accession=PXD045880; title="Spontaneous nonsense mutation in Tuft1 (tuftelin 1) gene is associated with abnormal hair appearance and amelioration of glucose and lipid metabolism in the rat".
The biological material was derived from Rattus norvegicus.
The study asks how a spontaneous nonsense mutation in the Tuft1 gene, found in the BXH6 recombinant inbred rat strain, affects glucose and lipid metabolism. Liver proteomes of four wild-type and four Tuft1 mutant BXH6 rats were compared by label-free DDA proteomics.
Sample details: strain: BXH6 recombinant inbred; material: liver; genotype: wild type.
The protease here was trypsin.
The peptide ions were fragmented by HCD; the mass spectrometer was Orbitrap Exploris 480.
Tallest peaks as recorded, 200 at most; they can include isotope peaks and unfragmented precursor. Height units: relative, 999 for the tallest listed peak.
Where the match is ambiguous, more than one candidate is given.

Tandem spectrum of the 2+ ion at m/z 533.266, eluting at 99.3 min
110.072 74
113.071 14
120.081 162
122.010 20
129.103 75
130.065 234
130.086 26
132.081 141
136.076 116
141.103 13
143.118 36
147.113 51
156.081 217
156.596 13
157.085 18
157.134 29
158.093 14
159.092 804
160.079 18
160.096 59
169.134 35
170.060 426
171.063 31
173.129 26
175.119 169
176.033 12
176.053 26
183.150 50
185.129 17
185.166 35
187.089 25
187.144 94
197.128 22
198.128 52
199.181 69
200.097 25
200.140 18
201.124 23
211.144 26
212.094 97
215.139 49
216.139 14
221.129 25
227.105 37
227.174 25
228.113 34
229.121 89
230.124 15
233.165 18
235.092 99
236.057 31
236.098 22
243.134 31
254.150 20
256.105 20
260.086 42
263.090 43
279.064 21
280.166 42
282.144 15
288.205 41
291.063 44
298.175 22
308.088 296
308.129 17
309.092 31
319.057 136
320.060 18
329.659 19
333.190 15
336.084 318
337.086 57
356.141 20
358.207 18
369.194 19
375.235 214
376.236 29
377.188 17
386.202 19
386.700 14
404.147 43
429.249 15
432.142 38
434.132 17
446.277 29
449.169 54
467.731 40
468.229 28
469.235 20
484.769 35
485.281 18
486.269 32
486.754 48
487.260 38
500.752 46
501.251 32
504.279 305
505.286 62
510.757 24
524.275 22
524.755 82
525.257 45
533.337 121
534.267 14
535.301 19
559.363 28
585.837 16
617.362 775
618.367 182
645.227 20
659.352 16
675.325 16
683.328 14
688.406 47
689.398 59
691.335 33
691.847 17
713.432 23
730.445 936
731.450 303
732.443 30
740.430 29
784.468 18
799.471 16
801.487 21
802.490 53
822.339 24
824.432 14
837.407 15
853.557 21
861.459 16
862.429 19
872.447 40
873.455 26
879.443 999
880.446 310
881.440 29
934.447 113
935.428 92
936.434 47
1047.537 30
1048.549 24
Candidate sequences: {"WC[Methylthio]ILESIR": "almost certain, 99%"}
PTMs: methylthio (MMTS) blocking on C2; Backbone bonds with an ion: 7 of 7; Stretches of unproven order: none
Interpreted peaks:
y_1	175.119
y_2	288.205
y_3	375.235
y_4	504.279
y_5	617.362
y_6	730.445
y_7	879.443
b_2	336.084
b_3	449.169
y_1-17	158.093
y_3-17	358.207
y_4-18	486.269
a_2	308.088
parent-17^2	524.755
internal SI-28	173.129
internal IL-28	199.181
internal SI	201.124
internal LE-28	215.139
internal IL	227.174
internal C[Methylthio]I-28	235.092
internal LE	243.134
internal C[Methylthio]I	263.090
Imm-W	159.092
Imm-W+i	160.096
internal C[Methylthio]I-28+i	236.098
a_2+i	309.092
b_2+i	337.086
y_3+i	376.236
y_4+i	505.286
parent-17^2+i	525.257
y_5+i	618.367
y_6+i	731.450
y_7+i	880.446